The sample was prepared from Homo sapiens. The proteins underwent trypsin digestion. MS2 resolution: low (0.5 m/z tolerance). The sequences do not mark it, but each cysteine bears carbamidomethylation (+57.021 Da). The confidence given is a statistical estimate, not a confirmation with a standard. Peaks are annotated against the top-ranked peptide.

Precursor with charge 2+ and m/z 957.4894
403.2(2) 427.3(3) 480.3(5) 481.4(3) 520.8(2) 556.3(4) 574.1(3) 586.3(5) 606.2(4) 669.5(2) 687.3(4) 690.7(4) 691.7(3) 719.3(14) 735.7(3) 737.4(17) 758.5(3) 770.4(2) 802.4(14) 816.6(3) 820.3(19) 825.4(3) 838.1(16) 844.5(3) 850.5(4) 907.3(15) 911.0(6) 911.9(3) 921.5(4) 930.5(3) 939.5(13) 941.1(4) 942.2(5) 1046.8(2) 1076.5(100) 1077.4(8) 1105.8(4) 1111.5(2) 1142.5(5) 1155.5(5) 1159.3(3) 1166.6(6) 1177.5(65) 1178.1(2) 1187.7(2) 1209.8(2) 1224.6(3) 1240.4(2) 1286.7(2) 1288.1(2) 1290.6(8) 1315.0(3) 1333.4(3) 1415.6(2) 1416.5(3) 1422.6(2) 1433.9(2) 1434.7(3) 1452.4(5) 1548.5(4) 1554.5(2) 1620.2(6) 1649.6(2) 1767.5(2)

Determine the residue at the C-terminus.
Lysine [K].

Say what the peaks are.
480.3 = y4, 1076.5 = y10, 1290.6 = y12 +LT, 1433.9 = y13 +E[Methyl], 1649.6 = y15 +TD, 825.4 = y15++, 838.1 = b7, 1434.7 = b13, 1415.6 = y13-H2O, 606.2 = b5-H2O, 820.3 = b7-H2O, 719.3 = b6-H2O or y7-H2O, 737.4 = y7 or b6, 907.3 = a8 or y16++, 1177.5 = y11 or b10, 1077.4 = y10 M+1

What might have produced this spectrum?
TYTDE[Methyl]LTPIESAVSVFK 0.85

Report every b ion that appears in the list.
b7 and b13.

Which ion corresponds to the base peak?
The ion y10 gives the peak at m/z 1076.5; it corresponds to the last 10 residues (PIESAVSVFK), charge 1+.

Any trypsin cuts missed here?
There are none.

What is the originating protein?
NADH dehydrogenase [ubiquinone] iron-sulfur protein 3, mitochondrial (NDUFS3, O75489), residues 145 to 161.